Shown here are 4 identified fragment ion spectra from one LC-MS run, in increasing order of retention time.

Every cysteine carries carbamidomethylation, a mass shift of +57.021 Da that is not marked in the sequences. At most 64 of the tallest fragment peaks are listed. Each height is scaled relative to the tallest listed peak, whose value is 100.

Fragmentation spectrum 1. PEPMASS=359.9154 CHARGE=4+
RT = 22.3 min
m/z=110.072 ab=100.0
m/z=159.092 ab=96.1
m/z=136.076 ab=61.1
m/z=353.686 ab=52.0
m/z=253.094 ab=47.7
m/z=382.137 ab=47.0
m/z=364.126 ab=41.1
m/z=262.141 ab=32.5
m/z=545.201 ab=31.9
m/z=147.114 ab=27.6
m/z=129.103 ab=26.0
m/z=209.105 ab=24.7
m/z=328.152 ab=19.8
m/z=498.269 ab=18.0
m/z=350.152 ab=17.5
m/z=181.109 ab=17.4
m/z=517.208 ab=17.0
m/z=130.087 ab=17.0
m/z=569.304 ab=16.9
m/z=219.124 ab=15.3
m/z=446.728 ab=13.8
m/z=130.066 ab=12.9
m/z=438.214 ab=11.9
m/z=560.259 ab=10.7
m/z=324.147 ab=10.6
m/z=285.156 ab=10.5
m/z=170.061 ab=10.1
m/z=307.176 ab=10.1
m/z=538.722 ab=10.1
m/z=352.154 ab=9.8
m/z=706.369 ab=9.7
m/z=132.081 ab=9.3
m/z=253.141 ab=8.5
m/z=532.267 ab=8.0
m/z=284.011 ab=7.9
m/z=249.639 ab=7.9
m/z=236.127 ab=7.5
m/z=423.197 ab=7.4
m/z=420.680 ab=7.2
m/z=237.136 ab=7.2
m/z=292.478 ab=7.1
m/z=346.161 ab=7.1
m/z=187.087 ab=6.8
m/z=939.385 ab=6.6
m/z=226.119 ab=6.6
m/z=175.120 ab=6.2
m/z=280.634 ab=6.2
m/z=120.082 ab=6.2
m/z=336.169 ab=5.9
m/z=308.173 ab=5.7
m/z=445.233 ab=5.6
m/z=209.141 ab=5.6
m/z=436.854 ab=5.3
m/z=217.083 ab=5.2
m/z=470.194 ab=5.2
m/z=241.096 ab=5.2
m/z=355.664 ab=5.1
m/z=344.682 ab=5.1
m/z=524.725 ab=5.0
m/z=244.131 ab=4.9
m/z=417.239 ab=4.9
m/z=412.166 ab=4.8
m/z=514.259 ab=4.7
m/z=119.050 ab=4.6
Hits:
* HDEYWHAHVDK - 0.99
Modified residues: none | Mass error: +3.9 ppm | Share of listed intensity explained: 79% | Neutral mass: 1435.632 Da
Annotation:
m/z=110.072 ab=100.0 label=immonium H
m/z=159.092 ab=96.1 label=immonium W
m/z=136.076 ab=61.1 label=immonium Y
m/z=353.686 ab=52.0 label=y6(2+)
m/z=253.094 ab=47.7 label=b2
m/z=382.137 ab=47.0 label=b3
m/z=364.126 ab=41.1 label=b3-18
m/z=262.141 ab=32.5 label=y2
m/z=545.201 ab=31.9 label=b4
m/z=147.114 ab=27.6 label=y1
m/z=129.103 ab=26.0 label=y1-18
m/z=209.105 ab=24.7 label=int HA
m/z=328.152 ab=19.8 label=?
m/z=498.269 ab=18.0 label=y4
m/z=350.152 ab=17.5 label=int YW
m/z=181.109 ab=17.4 label=y3(2+)
m/z=517.208 ab=17.0 label=a4
m/z=130.087 ab=17.0 label=y1-17
m/z=569.304 ab=16.9 label=y5
m/z=219.124 ab=15.3 label=?
m/z=446.728 ab=13.8 label=y7(2+)
m/z=130.066 ab=12.9 label=?
m/z=438.214 ab=11.9 label=y7-17(2+)
m/z=560.259 ab=10.7 label=?
m/z=324.147 ab=10.6 label=int WH
m/z=285.156 ab=10.5 label=y5(2+)
m/z=170.061 ab=10.1 label=?
m/z=307.176 ab=10.1 label=?
m/z=538.722 ab=10.1 label=b8(2+)
m/z=352.154 ab=9.8 label=?
m/z=706.369 ab=9.7 label=y6
m/z=132.081 ab=9.3 label=?
m/z=253.141 ab=8.5 label=?
m/z=532.267 ab=8.0 label=?
m/z=284.011 ab=7.9 label=?
m/z=249.639 ab=7.9 label=y4(2+)
m/z=236.127 ab=7.5 label=y6(3+)
m/z=423.197 ab=7.4 label=int AHVD
m/z=420.680 ab=7.2 label=?
m/z=237.136 ab=7.2 label=int HV
m/z=292.478 ab=7.1 label=?
m/z=346.161 ab=7.1 label=int HAH
m/z=187.087 ab=6.8 label=?
m/z=939.385 ab=6.6 label=b7
m/z=226.119 ab=6.6 label=?
m/z=175.120 ab=6.2 label=?
m/z=280.634 ab=6.2 label=?
m/z=120.082 ab=6.2 label=?
m/z=336.169 ab=5.9 label=?
m/z=308.173 ab=5.7 label=int AHV
m/z=445.233 ab=5.6 label=int HAHV
m/z=209.141 ab=5.6 label=int HV-28
m/z=436.854 ab=5.3 label=?
m/z=217.083 ab=5.2 label=?
m/z=470.194 ab=5.2 label=b7(2+)
m/z=241.096 ab=5.2 label=?
m/z=355.664 ab=5.1 label=?
m/z=344.682 ab=5.1 label=y6-18(2+)
m/z=524.725 ab=5.0 label=?
m/z=244.131 ab=4.9 label=y2-18
m/z=417.239 ab=4.9 label=?
m/z=412.166 ab=4.8 label=?
m/z=514.259 ab=4.7 label=?
m/z=119.050 ab=4.6 label=?

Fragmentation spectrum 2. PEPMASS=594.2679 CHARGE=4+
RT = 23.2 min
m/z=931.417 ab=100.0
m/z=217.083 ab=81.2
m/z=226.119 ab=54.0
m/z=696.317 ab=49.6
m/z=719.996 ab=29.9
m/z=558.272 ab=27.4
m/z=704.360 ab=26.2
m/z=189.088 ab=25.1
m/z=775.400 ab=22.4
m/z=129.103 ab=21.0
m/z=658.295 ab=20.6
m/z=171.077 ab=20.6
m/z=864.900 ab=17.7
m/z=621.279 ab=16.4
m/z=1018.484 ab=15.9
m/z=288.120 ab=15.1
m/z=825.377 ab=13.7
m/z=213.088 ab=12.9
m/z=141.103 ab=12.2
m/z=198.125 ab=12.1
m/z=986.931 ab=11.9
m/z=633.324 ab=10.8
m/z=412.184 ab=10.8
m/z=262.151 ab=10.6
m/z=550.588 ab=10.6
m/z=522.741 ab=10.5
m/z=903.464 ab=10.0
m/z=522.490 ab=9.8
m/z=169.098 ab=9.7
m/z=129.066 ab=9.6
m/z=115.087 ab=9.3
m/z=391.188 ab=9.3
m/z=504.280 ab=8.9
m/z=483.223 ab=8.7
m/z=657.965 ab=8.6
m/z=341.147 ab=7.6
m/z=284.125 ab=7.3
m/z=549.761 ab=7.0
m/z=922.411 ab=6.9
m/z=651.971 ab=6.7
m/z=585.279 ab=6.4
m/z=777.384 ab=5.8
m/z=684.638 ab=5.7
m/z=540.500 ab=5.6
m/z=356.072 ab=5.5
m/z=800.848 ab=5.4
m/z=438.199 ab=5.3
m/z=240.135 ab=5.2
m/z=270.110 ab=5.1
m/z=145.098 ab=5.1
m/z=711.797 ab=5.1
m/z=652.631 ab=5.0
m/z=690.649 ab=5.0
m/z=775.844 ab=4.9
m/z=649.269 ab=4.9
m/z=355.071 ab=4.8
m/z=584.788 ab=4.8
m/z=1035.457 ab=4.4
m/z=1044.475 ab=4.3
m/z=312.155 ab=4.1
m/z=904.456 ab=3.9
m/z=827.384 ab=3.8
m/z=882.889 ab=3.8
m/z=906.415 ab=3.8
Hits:
* TDAPQPDVKEEEEEKEEEKD - 0.99
Modified residues: none | Mass error: +3.4 ppm | Share of listed intensity explained: 62% | Neutral mass: 2373.042 Da
Annotation:
m/z=931.417 ab=100.0 label=y15(2+)
m/z=217.083 ab=81.2 label=b2
m/z=226.119 ab=54.0 label=int PQ
m/z=696.317 ab=49.6 label=y17(3+)
m/z=719.996 ab=29.9 label=y18(3+)
m/z=558.272 ab=27.4 label=?
m/z=704.360 ab=26.2 label=?
m/z=189.088 ab=25.1 label=a2
m/z=775.400 ab=22.4 label=?
m/z=129.103 ab=21.0 label=?
m/z=658.295 ab=20.6 label=?
m/z=171.077 ab=20.6 label=?
m/z=864.900 ab=17.7 label=?
m/z=621.279 ab=16.4 label=y15(3+)
m/z=1018.484 ab=15.9 label=?
m/z=288.120 ab=15.1 label=b3
m/z=825.377 ab=13.7 label=y13(2+)
m/z=213.088 ab=12.9 label=int PD
m/z=141.103 ab=12.2 label=int AP-28
m/z=198.125 ab=12.1 label=int PQ-28
m/z=986.931 ab=11.9 label=y16-17(2+)
m/z=633.324 ab=10.8 label=?
m/z=412.184 ab=10.8 label=int DAPQ
m/z=262.151 ab=10.6 label=?
m/z=550.588 ab=10.6 label=y13(3+)
m/z=522.741 ab=10.5 label=y17(4+) 13C
m/z=903.464 ab=10.0 label=?
m/z=522.490 ab=9.8 label=y17(4+)
m/z=169.098 ab=9.7 label=int AP
m/z=129.066 ab=9.6 label=?
m/z=115.087 ab=9.3 label=?
m/z=391.188 ab=9.3 label=y3
m/z=504.280 ab=8.9 label=?
m/z=483.223 ab=8.7 label=?
m/z=657.965 ab=8.6 label=?
m/z=341.147 ab=7.6 label=int QPD
m/z=284.125 ab=7.3 label=int DAP
m/z=549.761 ab=7.0 label=?
m/z=922.411 ab=6.9 label=y15-18(2+)
m/z=651.971 ab=6.7 label=?
m/z=585.279 ab=6.4 label=?
m/z=777.384 ab=5.8 label=?
m/z=684.638 ab=5.7 label=?
m/z=540.500 ab=5.6 label=?
m/z=356.072 ab=5.5 label=?
m/z=800.848 ab=5.4 label=?
m/z=438.199 ab=5.3 label=int PQPD
m/z=240.135 ab=5.2 label=?
m/z=270.110 ab=5.1 label=b3-18
m/z=145.098 ab=5.1 label=?
m/z=711.797 ab=5.1 label=y11(2+)
m/z=652.631 ab=5.0 label=?
m/z=690.649 ab=5.0 label=?
m/z=775.844 ab=4.9 label=y12(2+)
m/z=649.269 ab=4.9 label=y5
m/z=355.071 ab=4.8 label=?
m/z=584.788 ab=4.8 label=?
m/z=1035.457 ab=4.4 label=y8
m/z=1044.475 ab=4.3 label=?
m/z=312.155 ab=4.1 label=int PDV
m/z=904.456 ab=3.9 label=?
m/z=827.384 ab=3.8 label=?
m/z=882.889 ab=3.8 label=y14(2+)
m/z=906.415 ab=3.8 label=y7

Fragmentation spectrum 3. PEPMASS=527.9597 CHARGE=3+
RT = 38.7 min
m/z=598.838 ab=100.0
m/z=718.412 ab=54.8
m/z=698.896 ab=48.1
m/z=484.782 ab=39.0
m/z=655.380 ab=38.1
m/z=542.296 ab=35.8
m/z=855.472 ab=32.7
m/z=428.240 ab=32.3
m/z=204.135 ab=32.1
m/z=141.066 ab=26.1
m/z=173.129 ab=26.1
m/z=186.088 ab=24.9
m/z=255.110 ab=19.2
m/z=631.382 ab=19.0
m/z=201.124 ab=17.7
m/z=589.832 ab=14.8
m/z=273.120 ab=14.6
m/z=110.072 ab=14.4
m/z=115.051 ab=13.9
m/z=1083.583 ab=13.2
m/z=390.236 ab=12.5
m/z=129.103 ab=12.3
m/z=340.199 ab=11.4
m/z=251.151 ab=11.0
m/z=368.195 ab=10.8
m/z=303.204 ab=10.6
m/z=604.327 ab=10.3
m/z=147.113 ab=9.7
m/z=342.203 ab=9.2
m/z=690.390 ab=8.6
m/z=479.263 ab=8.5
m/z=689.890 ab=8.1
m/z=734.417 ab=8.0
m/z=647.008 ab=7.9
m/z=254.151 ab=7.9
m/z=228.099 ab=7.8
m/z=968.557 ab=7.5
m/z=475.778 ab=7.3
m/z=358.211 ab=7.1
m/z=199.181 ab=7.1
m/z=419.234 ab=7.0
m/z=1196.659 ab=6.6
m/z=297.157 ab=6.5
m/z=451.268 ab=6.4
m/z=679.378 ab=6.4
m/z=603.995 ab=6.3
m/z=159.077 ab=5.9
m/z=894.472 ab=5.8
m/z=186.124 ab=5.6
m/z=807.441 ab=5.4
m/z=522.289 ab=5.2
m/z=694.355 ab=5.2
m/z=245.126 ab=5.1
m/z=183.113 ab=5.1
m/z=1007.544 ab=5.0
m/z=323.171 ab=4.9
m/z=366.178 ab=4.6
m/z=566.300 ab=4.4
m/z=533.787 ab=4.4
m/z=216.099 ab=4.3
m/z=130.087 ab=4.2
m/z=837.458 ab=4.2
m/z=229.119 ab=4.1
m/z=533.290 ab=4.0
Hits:
* GGASILDLHSGALSVGK - 0.99
Modified residues: none | Mass error: +3.2 ppm | Share of listed intensity explained: 88% | Neutral mass: 1580.857 Da
Annotation:
m/z=598.838 ab=100.0 label=y12(2+)
m/z=718.412 ab=54.8 label=y8
m/z=698.896 ab=48.1 label=y14(2+)
m/z=484.782 ab=39.0 label=y10(2+)
m/z=655.380 ab=38.1 label=y13(2+)
m/z=542.296 ab=35.8 label=y11(2+)
m/z=855.472 ab=32.7 label=y9
m/z=428.240 ab=32.3 label=y9(2+)
m/z=204.135 ab=32.1 label=y2
m/z=141.066 ab=26.1 label=int AS-18
m/z=173.129 ab=26.1 label=int SI-28
m/z=186.088 ab=24.9 label=b3
m/z=255.110 ab=19.2 label=b4-18
m/z=631.382 ab=19.0 label=y7
m/z=201.124 ab=17.7 label=int SI
m/z=589.832 ab=14.8 label=y12-18(2+)
m/z=273.120 ab=14.6 label=b4
m/z=110.072 ab=14.4 label=immonium H
m/z=115.051 ab=13.9 label=b2
m/z=1083.583 ab=13.2 label=y11
m/z=390.236 ab=12.5 label=y4
m/z=129.103 ab=12.3 label=y1-18
m/z=340.199 ab=11.4 label=?
m/z=251.151 ab=11.0 label=int LH
m/z=368.195 ab=10.8 label=b5-18
m/z=303.204 ab=10.6 label=y3
m/z=604.327 ab=10.3 label=?
m/z=147.113 ab=9.7 label=y1
m/z=342.203 ab=9.2 label=int ILD
m/z=690.390 ab=8.6 label=y14-17(2+)
m/z=479.263 ab=8.5 label=int LDLH
m/z=689.890 ab=8.1 label=y14-18(2+)
m/z=734.417 ab=8.0 label=y15(2+)
m/z=647.008 ab=7.9 label=?
m/z=254.151 ab=7.9 label=?
m/z=228.099 ab=7.8 label=?
m/z=968.557 ab=7.5 label=y10
m/z=475.778 ab=7.3 label=y10-18(2+)
m/z=358.211 ab=7.1 label=?
m/z=199.181 ab=7.1 label=?
m/z=419.234 ab=7.0 label=y9-18(2+)
m/z=1196.659 ab=6.6 label=y12
m/z=297.157 ab=6.5 label=?
m/z=451.268 ab=6.4 label=?
m/z=679.378 ab=6.4 label=?
m/z=603.995 ab=6.3 label=?
m/z=159.077 ab=5.9 label=int AS
m/z=894.472 ab=5.8 label=?
m/z=186.124 ab=5.6 label=y2-18
m/z=807.441 ab=5.4 label=?
m/z=522.289 ab=5.2 label=precursor-17(3+)
m/z=694.355 ab=5.2 label=?
m/z=245.126 ab=5.1 label=a4
m/z=183.113 ab=5.1 label=int SI-18
m/z=1007.544 ab=5.0 label=?
m/z=323.171 ab=4.9 label=?
m/z=366.178 ab=4.6 label=int DLH
m/z=566.300 ab=4.4 label=?
m/z=533.787 ab=4.4 label=y11-17(2+)
m/z=216.099 ab=4.3 label=int GAS
m/z=130.087 ab=4.2 label=y1-17
m/z=837.458 ab=4.2 label=y9-18
m/z=229.119 ab=4.1 label=int LD
m/z=533.290 ab=4.0 label=y11-18(2+)

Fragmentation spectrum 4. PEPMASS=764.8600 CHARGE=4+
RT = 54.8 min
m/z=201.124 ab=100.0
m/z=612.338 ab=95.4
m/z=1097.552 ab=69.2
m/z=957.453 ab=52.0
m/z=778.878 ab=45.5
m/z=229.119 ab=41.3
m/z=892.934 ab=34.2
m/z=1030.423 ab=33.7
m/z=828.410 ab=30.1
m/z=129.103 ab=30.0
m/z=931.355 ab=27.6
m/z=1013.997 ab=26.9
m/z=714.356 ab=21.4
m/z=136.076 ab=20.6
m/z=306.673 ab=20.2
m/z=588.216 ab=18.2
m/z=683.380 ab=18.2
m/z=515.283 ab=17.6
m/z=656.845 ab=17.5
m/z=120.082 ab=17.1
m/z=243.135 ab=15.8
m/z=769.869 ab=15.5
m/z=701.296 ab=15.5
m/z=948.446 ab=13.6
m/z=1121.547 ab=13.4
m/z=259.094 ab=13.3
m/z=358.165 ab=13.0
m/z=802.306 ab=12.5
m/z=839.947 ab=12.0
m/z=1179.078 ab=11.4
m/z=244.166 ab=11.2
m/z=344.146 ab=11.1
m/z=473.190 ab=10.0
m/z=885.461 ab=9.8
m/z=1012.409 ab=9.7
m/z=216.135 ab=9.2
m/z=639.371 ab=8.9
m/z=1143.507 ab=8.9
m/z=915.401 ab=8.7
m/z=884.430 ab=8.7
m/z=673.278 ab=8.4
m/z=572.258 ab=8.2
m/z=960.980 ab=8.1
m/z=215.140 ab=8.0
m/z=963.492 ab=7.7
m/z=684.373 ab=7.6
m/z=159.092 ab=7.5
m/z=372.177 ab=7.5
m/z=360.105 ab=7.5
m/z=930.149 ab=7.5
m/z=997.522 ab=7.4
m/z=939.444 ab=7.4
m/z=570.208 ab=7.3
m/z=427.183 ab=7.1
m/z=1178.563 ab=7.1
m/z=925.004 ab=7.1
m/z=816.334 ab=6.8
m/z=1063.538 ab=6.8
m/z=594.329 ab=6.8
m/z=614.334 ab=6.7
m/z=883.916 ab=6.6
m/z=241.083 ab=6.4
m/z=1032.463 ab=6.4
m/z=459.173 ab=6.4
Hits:
* DIEDDLDDVIEEVEDSKPDTTAPPSSPK - 0.99
Modified residues: none | Mass error: +7.5 ppm | Share of listed intensity explained: 80% | Neutral mass: 3055.411 Da
Annotation:
m/z=201.124 ab=100.0 label=a2
m/z=612.338 ab=95.4 label=y6
m/z=1097.552 ab=69.2 label=y11
m/z=957.453 ab=52.0 label=y18(2+)
m/z=778.878 ab=45.5 label=y15(2+)
m/z=229.119 ab=41.3 label=b2
m/z=892.934 ab=34.2 label=y17(2+)
m/z=1030.423 ab=33.7 label=b9
m/z=828.410 ab=30.1 label=y16(2+)
m/z=129.103 ab=30.0 label=y1-18
m/z=931.355 ab=27.6 label=b8
m/z=1013.997 ab=26.9 label=y19(2+)
m/z=714.356 ab=21.4 label=y14(2+)
m/z=136.076 ab=20.6 label=?
m/z=306.673 ab=20.2 label=y6(2+)
m/z=588.216 ab=18.2 label=b5
m/z=683.380 ab=18.2 label=y7
m/z=515.283 ab=17.6 label=y5
m/z=656.845 ab=17.5 label=y13(2+)
m/z=120.082 ab=17.1 label=?
m/z=243.135 ab=15.8 label=int IE
m/z=769.869 ab=15.5 label=y15-18(2+)
m/z=701.296 ab=15.5 label=b6
m/z=948.446 ab=13.6 label=y18-18(2+)
m/z=1121.547 ab=13.4 label=?
m/z=259.094 ab=13.3 label=int EE
m/z=358.165 ab=13.0 label=b3
m/z=802.306 ab=12.5 label=?
m/z=839.947 ab=12.0 label=?
m/z=1179.078 ab=11.4 label=?
m/z=244.166 ab=11.2 label=y2
m/z=344.146 ab=11.1 label=int DDL
m/z=473.190 ab=10.0 label=b4
m/z=885.461 ab=9.8 label=?
m/z=1012.409 ab=9.7 label=b9-18
m/z=216.135 ab=9.2 label=int SK
m/z=639.371 ab=8.9 label=?
m/z=1143.507 ab=8.9 label=b10
m/z=915.401 ab=8.7 label=?
m/z=884.430 ab=8.7 label=?
m/z=673.278 ab=8.4 label=?
m/z=572.258 ab=8.2 label=?
m/z=960.980 ab=8.1 label=?
m/z=215.140 ab=8.0 label=int IE-28
m/z=963.492 ab=7.7 label=?
m/z=684.373 ab=7.6 label=?
m/z=159.092 ab=7.5 label=?
m/z=372.177 ab=7.5 label=int IEE
m/z=360.105 ab=7.5 label=int EDD
m/z=930.149 ab=7.5 label=?
m/z=997.522 ab=7.4 label=?
m/z=939.444 ab=7.4 label=?
m/z=570.208 ab=7.3 label=b5-18
m/z=427.183 ab=7.1 label=?
m/z=1178.563 ab=7.1 label=y22(2+)
m/z=925.004 ab=7.1 label=?
m/z=816.334 ab=6.8 label=b7
m/z=1063.538 ab=6.8 label=y20(2+)
m/z=594.329 ab=6.8 label=y6-18
m/z=614.334 ab=6.7 label=?
m/z=883.916 ab=6.6 label=?
m/z=241.083 ab=6.4 label=int EE-18
m/z=1032.463 ab=6.4 label=?
m/z=459.173 ab=6.4 label=int DDLD

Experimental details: This one is from Homo sapiens. Dissociation method: HCD.